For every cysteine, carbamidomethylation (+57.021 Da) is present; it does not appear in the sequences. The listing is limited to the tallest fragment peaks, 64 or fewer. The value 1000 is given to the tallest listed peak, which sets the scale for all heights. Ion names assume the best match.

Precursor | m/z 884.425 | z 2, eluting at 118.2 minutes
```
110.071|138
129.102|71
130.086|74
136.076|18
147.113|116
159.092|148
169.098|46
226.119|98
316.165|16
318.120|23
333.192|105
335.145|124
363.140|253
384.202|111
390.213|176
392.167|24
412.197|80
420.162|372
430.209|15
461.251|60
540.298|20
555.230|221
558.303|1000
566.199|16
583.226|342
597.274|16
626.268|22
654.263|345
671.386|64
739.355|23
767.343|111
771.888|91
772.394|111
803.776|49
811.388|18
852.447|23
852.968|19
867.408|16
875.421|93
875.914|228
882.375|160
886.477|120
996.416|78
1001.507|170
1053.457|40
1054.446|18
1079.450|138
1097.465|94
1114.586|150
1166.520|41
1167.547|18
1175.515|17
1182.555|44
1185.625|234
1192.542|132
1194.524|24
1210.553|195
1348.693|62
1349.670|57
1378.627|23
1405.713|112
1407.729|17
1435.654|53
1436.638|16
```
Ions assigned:
147.113	y1
333.192	y2
390.213	y3
461.251	y4
558.303	y5
671.386	y6
886.477	y8
1001.507	y9
1114.586	y10
1185.625	y11
1348.693	y12
1405.713	y13
771.888	y14++
363.140	b3
420.162	b4
583.226	b5
654.263	b6
767.343	b7
882.375	b8
996.416	b9
1097.465	b10
1210.553	b11
1378.627	b13
1435.654	b14
129.102	y1-H2O
130.086	y1-NH3
316.165	y2-NH3
566.199	b5-NH3
1079.450	b10-H2O
1192.542	b11-H2O
335.145	a3
392.167	a4
555.230	a5
626.268	a6
739.355	a7
1182.555	a11
875.421	prec-H2O++
875.914	prec-NH3++
169.098	internal PA
226.119	internal PAG
412.197	internal PAGW
110.071	imm. H
136.076	imm. Y
159.092	imm. W
772.394	y14++ M+1
Proposed peptides:
* [Gln->pyro-Glu]-QNHGYALDNTLPAGWK, confident
Modified residues: cyclisation to pyroglutamate on the N-terminus | Formula: C80H114N22O24 | Theoretical neutral mass: 1766.8376 Da | Matched intensity: 92% | Cleavages seen: 14 of 15 | Source protein: Carbamoyl-phosphate synthase [ammonia], mitochondrial (CPS1, P31327) | Protein's organism: Homo sapiens | Neutral mass: 1766.835 Da

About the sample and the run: Organism(s): Homo sapiens. Recorded for this sample: method: Q Exactive, LC-MS/MS. The fragments were produced by HCD.